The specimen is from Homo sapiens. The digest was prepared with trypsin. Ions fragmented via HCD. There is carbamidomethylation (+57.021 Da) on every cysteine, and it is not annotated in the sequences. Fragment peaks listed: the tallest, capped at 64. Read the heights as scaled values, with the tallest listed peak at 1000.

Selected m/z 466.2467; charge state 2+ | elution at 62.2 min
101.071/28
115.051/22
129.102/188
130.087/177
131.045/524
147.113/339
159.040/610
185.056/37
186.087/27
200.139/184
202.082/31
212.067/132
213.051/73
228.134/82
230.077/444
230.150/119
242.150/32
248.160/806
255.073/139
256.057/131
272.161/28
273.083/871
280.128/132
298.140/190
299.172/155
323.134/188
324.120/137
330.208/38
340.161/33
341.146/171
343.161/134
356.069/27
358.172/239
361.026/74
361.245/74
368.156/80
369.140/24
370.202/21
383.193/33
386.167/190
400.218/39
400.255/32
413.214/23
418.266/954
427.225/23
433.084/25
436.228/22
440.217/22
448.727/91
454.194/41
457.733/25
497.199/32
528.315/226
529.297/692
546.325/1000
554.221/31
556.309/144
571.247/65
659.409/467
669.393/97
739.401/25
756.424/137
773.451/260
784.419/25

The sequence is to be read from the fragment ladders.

The neutral mass calculated from the precursor m/z 466.2467 and charge 2+ is 930.479 Da.

We read the y series from the C-terminus, starting from water plus a proton (19.018):
y1 147.113: +128.095 = K
y2 248.160: +101.047 = T
y3 361.245: +113.085 = L/I
y4 418.266: +57.021 = G
y5 546.325: +128.059 = Q
y6 659.409: +113.084 = L/I
y7 773.451: +114.042 = N
From the last y ion to the whole peptide (MH+): 158.04 = D with the terminal +43.01

With a proton (1.007) as the starting point, the b ladder from the N-terminus reads:
b1 159.040: +158.033 = D with the terminal +43.01
b2 273.083: +114.043 = N
b3 386.167: +113.084 = L/I
b5 571.247: +185.080 = a mass that would fit A + N, or G + Q
From the end of the b ladder to the whole peptide (MH+, less water): 342.23 = a gap that this step does not resolve

The matched peptide reads (+43.01)-DNIQGITK and has a calculated mass of 930.477 Da. The masses do not tell L from I, so that choice is not read from the ladders.

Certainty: very strong, 99%
Matched peaks:
546.33,y5
418.27,y4
273.08,b2
248.16,y2
529.30,y5-NH3
159.04,b1
131.05,a1
659.41,y6
147.11,y1
773.45,y7
358.17,a3
528.32,y5-H2O
386.17,b3
129.10,y1-H2O
200.14,NI-CO internal
130.09,y1-NH3
299.17,IQG internal
255.07,b2-H2O
756.42,y7-NH3
256.06,b2-NH3
230.15,y2-H2O
228.13,NI internal
368.16,b3-H2O
361.25,y3
571.25,b5
400.22,QGIT internal
330.21,y6²⁺
497.20,b4-NH3
242.15,IQ internal
400.26,y4-H2O
554.22,b5-NH3
101.07,imm. Q
272.16,GIT internal
186.09,QG internal
457.73,precursor-NH3²⁺
369.14,b3-NH3
413.21,NIQG internal